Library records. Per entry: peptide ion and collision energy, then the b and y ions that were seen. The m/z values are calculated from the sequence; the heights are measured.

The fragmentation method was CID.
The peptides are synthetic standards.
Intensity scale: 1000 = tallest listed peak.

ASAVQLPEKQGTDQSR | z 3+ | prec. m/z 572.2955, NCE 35
175.119|8 "y1"
195.608|9 "y3^2"
230.114|44 "b3"
253.122|5 "y4^2"
262.151|20 "y2"
303.646|15 "y5^2"
329.182|114 "b4"
332.156|10 "y6^2"
390.210|64 "y3"
396.186|19 "y7^2"
457.241|117 "b5"
460.233|98 "y8^2"
462.761|35 "b9^2"
505.237|106 "y4"
524.755|50 "y9^2"
526.790|172 "b10^2"
555.301|158 "b11^2"
570.325|2 "b6"
573.281|11 "y10^2"
606.284|115 "y5"
629.823|492 "y11^2"
663.306|242 "y6"
663.338|242 "b13^2"
667.377|12 "b7"
693.852|1000 "y12^2"
727.368|12 "b14^2"
743.386|453 "y13^2"
770.884|58 "b15^2"
778.905|915 "y14^2"
791.364|67 "y7"
796.420|20 "b8"
822.421|85 "y15^2"
919.459|25 "y8"
924.515|21 "b9"
1048.502|5 "y9"
1052.573|9 "b10"
1109.595|4 "b11"
1145.555|6 "y10"
1210.643|1 "b12"
1258.639|1 "y11"

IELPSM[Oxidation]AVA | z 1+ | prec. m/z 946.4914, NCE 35
356.218|1 "b3"
407.196|6 "y4"
453.271|2 "b4"
494.228|4 "y5"
540.303|4 "b5"
591.281|663 "y6"
687.338|93 "b6"
704.365|393 "y7"
758.375|231 "b7"
833.407|6 "y8"
857.444|1000 "b8"

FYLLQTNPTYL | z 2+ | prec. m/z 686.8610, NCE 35
295.165|185 "y2"
311.139|111 "b2"
396.213|57 "y3"
424.223|214 "b3"
493.266|967 "y4"
537.307|251 "b4"
607.309|594 "y5"
665.366|1000 "b5"
708.356|396 "y6"
766.413|342 "b6"
836.415|227 "y7"
880.456|702 "b7"
949.499|160 "y8"
977.509|13 "b8"
1062.583|10 "y9"
1078.557|284 "b9"
1225.646|3 "y10"
1241.620|115 "b10"